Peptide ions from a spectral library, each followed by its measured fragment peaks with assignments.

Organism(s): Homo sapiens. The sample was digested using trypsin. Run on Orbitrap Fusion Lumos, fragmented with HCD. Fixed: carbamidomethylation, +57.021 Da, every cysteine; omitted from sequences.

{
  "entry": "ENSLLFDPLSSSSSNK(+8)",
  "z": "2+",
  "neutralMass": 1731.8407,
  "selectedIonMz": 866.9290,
  "Mz": [914.4692,1176.5648,1029.4976,1289.6532,426.1987,313.1137,331.1249,704.3332,617.2985,398.2039,530.2654,408.1875,226.0815,539.2833,136.0748,244.0920,212.1024,913.4738,380.1946,295.1023,178.2231,880.4186,444.2108,896.4494,399.1874,1402.7480,120.0803,557.2927,1175.5546,129.1013,1489.7877,285.1204,381.1771,1288.6486,427.1903,159.0910,201.1228,897.4358,297.1539,1028.4899,228.1337,1159.5699,416.2117,173.1292,529.2975,863.4305,512.2686,1011.4827,937.4628,443.2320,210.0246,829.9066,147.1126,805.3795,276.0472,583.2715,656.2911,268.0899,137.1152,175.1178,199.1810,185.1643,279.0978,293.3991],
  "RelativeIntensity": [100,84,51,42,33,33,21,20,15,11,10,10,10,9,9,9,9,9,8,8,8,8,8,7,7,6,6,6,6,6,5,5,5,5,5,5,5,5,5,5,5,5,4,4,4,4,4,4,4,4,4,3,3,3,3,3,3,3,3,3,3,3,3,3],
  "annotation": ["y9","y11","y10","y12","b4-H2O","b3-H2O","b3","y7","y6","","y5","","b2-H2O","b5-H2O","","b2","","","","","","","b4","y9-H2O","","y13","imm F","b5","","","y14","","","","b4-NH3","","int SL","y9-NH3","","","","","a4","int SL-CO","a5","","","y10-H2O","","y4","","","","","","","","","y1-H2O","","","","",""]
}
Conf.: almost certain, 99%